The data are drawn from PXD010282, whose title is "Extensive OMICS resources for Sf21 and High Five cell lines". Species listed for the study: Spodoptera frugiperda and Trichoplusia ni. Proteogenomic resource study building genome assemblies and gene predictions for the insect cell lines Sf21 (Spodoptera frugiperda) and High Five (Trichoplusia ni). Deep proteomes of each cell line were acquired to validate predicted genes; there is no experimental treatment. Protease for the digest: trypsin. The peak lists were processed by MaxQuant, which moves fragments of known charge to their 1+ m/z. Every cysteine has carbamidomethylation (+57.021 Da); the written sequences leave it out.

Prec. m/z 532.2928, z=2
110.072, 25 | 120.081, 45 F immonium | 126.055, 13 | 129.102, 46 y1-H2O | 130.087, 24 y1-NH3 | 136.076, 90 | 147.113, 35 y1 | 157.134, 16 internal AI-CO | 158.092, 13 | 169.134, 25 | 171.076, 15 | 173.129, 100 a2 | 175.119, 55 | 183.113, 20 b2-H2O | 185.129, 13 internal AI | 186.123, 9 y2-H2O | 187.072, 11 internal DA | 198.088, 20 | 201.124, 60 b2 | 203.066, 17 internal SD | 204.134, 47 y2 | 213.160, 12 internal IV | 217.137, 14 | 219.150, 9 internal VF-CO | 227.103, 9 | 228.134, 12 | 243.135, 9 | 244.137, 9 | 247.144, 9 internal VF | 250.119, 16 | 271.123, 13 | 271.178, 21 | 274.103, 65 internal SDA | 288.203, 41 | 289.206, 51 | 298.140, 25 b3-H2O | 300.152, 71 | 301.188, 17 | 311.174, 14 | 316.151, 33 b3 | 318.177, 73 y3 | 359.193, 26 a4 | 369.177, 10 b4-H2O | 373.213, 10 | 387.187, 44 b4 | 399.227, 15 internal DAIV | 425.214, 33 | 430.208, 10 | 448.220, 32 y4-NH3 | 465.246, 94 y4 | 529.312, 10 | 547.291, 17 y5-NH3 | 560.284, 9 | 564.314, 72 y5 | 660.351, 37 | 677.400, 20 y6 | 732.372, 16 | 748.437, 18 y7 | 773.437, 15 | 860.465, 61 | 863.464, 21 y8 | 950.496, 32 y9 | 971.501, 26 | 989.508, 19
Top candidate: ISDAIVFNGK
ID confidence: secure
PTMs: none
Error: +0.1 ppm
Matched intensity: 57%
Backbone bonds with an ion: 9 of 9
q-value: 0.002
Neutral mass: 1062.571 Da